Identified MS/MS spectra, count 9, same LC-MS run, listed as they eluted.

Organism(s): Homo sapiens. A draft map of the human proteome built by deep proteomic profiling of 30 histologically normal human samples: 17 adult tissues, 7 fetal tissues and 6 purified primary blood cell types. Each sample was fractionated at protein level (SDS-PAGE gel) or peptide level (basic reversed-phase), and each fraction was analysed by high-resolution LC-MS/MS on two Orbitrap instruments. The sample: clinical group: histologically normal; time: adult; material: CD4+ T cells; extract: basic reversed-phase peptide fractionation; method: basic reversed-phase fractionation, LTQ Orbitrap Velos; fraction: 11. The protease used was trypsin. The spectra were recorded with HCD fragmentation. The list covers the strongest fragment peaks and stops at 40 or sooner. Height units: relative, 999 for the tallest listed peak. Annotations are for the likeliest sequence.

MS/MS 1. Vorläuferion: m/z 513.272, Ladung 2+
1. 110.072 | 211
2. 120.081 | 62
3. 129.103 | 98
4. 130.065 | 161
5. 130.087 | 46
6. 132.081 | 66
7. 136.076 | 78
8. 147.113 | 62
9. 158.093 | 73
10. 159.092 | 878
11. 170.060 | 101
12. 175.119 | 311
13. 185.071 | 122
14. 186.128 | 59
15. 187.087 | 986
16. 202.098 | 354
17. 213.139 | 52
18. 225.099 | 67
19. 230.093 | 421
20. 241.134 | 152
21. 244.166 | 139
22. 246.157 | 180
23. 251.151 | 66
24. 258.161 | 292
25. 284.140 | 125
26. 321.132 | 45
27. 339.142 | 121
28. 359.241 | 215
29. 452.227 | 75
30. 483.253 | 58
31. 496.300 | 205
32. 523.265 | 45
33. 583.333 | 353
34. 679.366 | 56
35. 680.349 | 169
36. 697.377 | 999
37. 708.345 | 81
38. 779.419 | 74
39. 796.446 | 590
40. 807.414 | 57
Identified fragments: 110.072 -> H immonium; 158.093 -> y1-NH3; 159.092 -> W immonium; 175.119 -> y1; 202.098 -> a1; 225.099 -> int. SH; 230.093 -> b1; 246.157 -> y2; 251.151 -> int. HL; 321.132 -> int. NSH-H2O; 339.142 -> int. NSH; 359.241 -> y3; 452.227 -> int. NSHL; 496.300 -> y4; 583.333 -> y5; 679.366 -> y6-H2O; 680.349 -> y6-NH3; 697.377 -> y6; 779.419 -> y7-NH3; 796.446 -> y7
Peptide candidates:
1) [Carbamyl]-WVNSHLAR [90%]

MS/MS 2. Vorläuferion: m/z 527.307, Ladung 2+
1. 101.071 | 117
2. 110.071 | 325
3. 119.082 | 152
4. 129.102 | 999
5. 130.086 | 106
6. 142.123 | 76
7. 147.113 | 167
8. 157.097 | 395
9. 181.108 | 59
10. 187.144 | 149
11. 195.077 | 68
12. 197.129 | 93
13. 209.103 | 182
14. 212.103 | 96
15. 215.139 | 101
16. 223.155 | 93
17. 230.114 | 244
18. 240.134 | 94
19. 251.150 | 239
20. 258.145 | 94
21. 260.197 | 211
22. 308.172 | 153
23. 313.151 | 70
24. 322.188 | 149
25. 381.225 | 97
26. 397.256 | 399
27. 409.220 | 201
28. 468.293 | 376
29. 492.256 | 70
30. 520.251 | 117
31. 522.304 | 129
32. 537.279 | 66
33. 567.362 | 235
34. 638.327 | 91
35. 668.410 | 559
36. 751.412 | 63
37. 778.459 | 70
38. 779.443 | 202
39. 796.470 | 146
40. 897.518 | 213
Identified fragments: 101.071 -> Q immonium; 110.071 -> H immonium; 129.102 -> a1; 130.086 -> y1-NH3; 147.113 -> y1; 157.097 -> b1; 181.108 -> int. AH-CO; 209.103 -> int. AH; 212.103 -> int. TQ-H2O; 223.155 -> int. HL-CO; 230.114 -> int. TQ; 240.134 -> b2-H2O; 251.150 -> int. HL; 258.145 -> b2; 260.197 -> y2; 308.172 -> int. VAH; 322.188 -> int. AHL; 397.256 -> y3; 409.220 -> int. TVAH; 468.293 -> y4; 567.362 -> y5; 668.410 -> y6; 778.459 -> y7-H2O; 779.443 -> y7-NH3; 796.470 -> y7; 897.518 -> y8
Peptide candidates:
1) [Carbamyl]-LTQTVAHLK [99%]

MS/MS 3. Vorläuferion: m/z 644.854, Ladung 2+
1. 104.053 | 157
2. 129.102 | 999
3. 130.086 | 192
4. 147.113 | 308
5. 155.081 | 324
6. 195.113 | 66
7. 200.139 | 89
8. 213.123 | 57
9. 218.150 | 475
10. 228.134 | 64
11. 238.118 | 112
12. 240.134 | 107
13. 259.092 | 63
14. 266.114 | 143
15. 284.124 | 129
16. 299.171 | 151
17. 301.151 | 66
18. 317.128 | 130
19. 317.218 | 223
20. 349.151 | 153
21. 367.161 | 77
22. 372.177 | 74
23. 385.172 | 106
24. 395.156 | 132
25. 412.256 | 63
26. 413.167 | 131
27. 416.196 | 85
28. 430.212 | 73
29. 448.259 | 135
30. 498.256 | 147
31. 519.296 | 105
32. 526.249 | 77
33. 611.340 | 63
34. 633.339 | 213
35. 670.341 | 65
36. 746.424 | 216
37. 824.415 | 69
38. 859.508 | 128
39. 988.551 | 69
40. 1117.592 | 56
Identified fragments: 104.053 -> M immonium; 129.102 -> y1-H2O; 130.086 -> y1-NH3; 147.113 -> y1; 200.139 -> y2-H2O; 218.150 -> y2; 228.134 -> int. LN; 259.092 -> int. EE; 284.124 -> b2-NH3; 299.171 -> int. LNA; 301.151 -> b2; 317.128 -> int. NAM; 317.218 -> y3; 372.177 -> int. EEL; 412.256 -> int. LLNA; 413.167 -> b3-NH3; 416.196 -> int. NAMV; 430.212 -> int. LNAM; 448.259 -> y4; 519.296 -> y5; 526.249 -> b4-NH3; 633.339 -> y6; 746.424 -> y7; 824.415 -> b7-NH3; 859.508 -> y8; 988.551 -> y9; 1117.592 -> y10
Peptide candidates:
1) [Carbamyl]-KEELLNAMVAK [99%]

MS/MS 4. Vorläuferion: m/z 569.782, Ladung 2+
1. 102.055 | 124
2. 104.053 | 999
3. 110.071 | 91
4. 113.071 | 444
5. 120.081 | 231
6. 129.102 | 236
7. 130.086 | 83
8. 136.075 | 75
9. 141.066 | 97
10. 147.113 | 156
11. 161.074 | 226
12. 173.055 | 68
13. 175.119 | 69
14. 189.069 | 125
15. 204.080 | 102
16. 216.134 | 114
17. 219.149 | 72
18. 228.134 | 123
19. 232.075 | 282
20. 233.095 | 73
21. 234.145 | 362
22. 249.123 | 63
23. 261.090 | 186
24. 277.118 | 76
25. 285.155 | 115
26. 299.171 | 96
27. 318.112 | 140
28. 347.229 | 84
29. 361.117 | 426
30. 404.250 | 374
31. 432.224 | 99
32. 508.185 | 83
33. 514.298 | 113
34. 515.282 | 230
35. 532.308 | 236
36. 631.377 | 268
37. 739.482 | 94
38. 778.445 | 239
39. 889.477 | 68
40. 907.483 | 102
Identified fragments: 102.055 -> E immonium; 104.053 -> M immonium; 120.081 -> F immonium; 129.102 -> y1-H2O; 130.086 -> y1-NH3; 147.113 -> y1; 204.080 -> a2; 216.134 -> y2-H2O; 228.134 -> int. VQ; 232.075 -> b2; 233.095 -> int. ME-CO; 234.145 -> y2; 249.123 -> int. EF-CO; 261.090 -> int. ME; 277.118 -> int. EF; 285.155 -> int. VQG; 299.171 -> int. QGL; 347.229 -> y3; 361.117 -> b3; 404.250 -> y4; 432.224 -> int. FVQG; 508.185 -> b4; 514.298 -> y5-H2O; 515.282 -> y5-NH3; 532.308 -> y5; 631.377 -> y6; 778.445 -> y7; 889.477 -> y8-H2O; 907.483 -> y8
Peptide candidates:
1) [Carbamyl]-GMEFVQGLSK [99%]

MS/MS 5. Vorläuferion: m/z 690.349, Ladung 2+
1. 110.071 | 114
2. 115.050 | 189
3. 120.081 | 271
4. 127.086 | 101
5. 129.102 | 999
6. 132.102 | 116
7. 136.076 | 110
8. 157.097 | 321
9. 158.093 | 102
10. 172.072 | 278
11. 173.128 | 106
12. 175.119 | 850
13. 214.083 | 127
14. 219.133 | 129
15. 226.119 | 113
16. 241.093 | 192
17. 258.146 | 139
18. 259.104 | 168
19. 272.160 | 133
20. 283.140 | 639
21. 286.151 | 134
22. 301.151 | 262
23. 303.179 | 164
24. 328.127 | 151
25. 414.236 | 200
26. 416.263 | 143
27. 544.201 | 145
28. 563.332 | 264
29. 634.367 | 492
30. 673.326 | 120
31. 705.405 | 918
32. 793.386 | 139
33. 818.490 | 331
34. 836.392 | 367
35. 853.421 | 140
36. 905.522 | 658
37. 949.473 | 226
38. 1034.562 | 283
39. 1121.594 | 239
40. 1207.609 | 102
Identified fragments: 115.050 -> b1; 120.081 -> F immonium; 158.093 -> y1-NH3; 172.072 -> b2; 175.119 -> y1; 241.093 -> b3-H2O; 259.104 -> b3; 272.160 -> int. SIA; 286.151 -> y2-NH3; 303.179 -> y2; 328.127 -> b4-H2O; 416.263 -> y3; 544.201 -> b6-H2O; 563.332 -> y4; 634.367 -> y5; 705.405 -> y6; 818.490 -> y7; 905.522 -> y8; 1034.562 -> y9; 1121.594 -> y10
Peptide candidates:
1) [Carbamyl]-AGSSESIAAFIQR [99%]

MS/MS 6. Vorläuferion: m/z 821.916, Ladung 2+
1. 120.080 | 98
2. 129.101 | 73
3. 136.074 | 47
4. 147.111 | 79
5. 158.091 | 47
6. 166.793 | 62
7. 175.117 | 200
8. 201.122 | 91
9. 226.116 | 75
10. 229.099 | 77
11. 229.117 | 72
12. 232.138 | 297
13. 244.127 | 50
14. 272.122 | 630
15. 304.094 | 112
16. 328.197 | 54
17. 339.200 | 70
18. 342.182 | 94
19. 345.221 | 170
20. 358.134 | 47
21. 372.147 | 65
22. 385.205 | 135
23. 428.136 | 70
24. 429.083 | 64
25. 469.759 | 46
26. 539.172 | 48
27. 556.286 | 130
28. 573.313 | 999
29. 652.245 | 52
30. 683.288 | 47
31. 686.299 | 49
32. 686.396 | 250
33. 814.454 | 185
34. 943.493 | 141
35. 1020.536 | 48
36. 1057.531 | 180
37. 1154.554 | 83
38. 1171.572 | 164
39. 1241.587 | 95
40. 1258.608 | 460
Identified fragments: 158.091 -> y1-NH3; 175.117 -> y1; 201.122 -> int. IS; 229.099 -> int. PM; 232.138 -> y2; 244.127 -> a2; 272.122 -> b2; 328.197 -> y3-NH3; 339.200 -> int. QLP; 342.182 -> int. LPM; 345.221 -> y3; 358.134 -> int. NNE; 372.147 -> int. NEQ; 385.205 -> b3; 556.286 -> y5-NH3; 573.313 -> y5; 683.288 -> b6-NH3; 686.396 -> y6; 814.454 -> y7; 943.493 -> y8; 1057.531 -> y9; 1154.554 -> y10-NH3; 1171.572 -> y10; 1241.587 -> y11-NH3; 1258.608 -> y11
Peptide candidates:
1) [Carbamyl]-DLISNNEQLPMLGR [99%]

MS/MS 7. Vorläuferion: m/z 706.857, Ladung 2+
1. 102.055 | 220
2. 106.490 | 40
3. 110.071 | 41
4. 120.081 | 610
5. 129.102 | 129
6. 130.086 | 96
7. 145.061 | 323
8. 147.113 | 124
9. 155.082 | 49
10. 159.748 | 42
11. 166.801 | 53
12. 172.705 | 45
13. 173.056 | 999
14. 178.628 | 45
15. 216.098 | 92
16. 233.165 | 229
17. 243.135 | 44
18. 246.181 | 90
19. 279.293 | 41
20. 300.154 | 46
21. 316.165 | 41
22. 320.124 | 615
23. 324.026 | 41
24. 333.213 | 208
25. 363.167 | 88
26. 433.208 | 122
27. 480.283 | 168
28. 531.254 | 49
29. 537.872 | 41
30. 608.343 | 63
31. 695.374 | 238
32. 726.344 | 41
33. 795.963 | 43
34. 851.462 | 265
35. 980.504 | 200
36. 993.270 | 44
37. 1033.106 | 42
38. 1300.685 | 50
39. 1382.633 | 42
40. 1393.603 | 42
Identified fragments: 102.055 -> E immonium; 120.081 -> F immonium; 129.102 -> y1-H2O; 130.086 -> y1-NH3; 145.061 -> a1; 147.113 -> y1; 173.056 -> b1; 216.098 -> int. SQ; 243.135 -> int. IE; 246.181 -> y2; 300.154 -> int. IEG; 320.124 -> b2; 333.213 -> y3; 363.167 -> int. SQF; 433.208 -> b3; 480.283 -> y4; 608.343 -> y5; 695.374 -> y6; 851.462 -> y8; 980.504 -> y9
Peptide candidates:
1) [Carbamyl]-EFIEGVSQFSVK [99%]

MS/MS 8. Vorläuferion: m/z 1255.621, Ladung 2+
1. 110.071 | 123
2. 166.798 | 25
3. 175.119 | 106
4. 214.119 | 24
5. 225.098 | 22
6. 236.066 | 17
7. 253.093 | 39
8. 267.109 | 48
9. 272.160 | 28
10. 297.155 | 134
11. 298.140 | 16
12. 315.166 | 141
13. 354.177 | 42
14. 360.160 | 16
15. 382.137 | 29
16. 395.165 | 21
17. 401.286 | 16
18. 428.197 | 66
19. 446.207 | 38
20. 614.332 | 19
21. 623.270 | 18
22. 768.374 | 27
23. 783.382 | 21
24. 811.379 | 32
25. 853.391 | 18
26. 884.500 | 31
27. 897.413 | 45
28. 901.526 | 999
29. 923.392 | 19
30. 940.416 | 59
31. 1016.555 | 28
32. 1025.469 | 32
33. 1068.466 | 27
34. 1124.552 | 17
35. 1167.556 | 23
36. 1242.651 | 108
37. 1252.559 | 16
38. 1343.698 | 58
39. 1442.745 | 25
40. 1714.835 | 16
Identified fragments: 110.071 -> H immonium; 175.119 -> y1; 214.119 -> b2; 225.098 -> int. DH-CO; 253.093 -> int. DH; 267.109 -> int. HE; 297.155 -> b3-H2O; 315.166 -> b3; 354.177 -> int. PGAQ; 360.160 -> int. MLD; 382.137 -> int. DHE; 395.165 -> int. HEQ; 401.286 -> y3; 428.197 -> b4-H2O; 446.207 -> b4; 614.332 -> int. PGAQFL; 783.382 -> a7; 811.379 -> b7; 884.500 -> y8-NH3; 901.526 -> y8; 940.416 -> b8; 1016.555 -> y9; 1068.466 -> b9; 1167.556 -> b10; 1242.651 -> y11; 1343.698 -> y12; 1442.745 -> y13
Peptide candidates:
1) [Carbamyl]-GLTMLDHEQVTPEDPGAQFLIR [99%]

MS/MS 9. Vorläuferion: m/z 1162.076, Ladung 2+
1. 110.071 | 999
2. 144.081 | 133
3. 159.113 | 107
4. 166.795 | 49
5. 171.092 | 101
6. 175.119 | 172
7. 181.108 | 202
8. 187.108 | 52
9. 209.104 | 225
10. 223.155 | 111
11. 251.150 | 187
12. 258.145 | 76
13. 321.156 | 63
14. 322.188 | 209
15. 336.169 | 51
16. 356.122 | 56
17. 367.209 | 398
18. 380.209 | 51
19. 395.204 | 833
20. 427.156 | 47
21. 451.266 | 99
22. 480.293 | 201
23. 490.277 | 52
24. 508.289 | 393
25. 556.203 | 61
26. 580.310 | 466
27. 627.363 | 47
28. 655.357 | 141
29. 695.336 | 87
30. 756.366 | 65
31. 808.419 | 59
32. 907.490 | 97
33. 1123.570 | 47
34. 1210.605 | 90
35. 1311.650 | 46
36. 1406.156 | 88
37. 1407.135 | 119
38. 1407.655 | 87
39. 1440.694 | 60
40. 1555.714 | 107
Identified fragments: 110.071 -> H immonium; 159.113 -> a2; 175.119 -> y1; 181.108 -> int. AH-CO; 187.108 -> b2; 209.104 -> int. AH; 223.155 -> int. HL-CO; 251.150 -> int. HL; 258.145 -> b3; 321.156 -> y2-NH3; 322.188 -> int. AHL; 367.209 -> a4; 395.204 -> b4; 451.266 -> y3; 480.293 -> a5; 490.277 -> b5-H2O; 508.289 -> b5; 580.310 -> y4; 627.363 -> a6; 655.357 -> b6; 695.336 -> y5; 808.419 -> y6; 907.490 -> y7; 1123.570 -> y9; 1210.605 -> y10; 1311.650 -> y11; 1440.694 -> y12; 1555.714 -> y13
Peptide candidates:
1) SVAHLFIDETSSEVLDELYR [99%]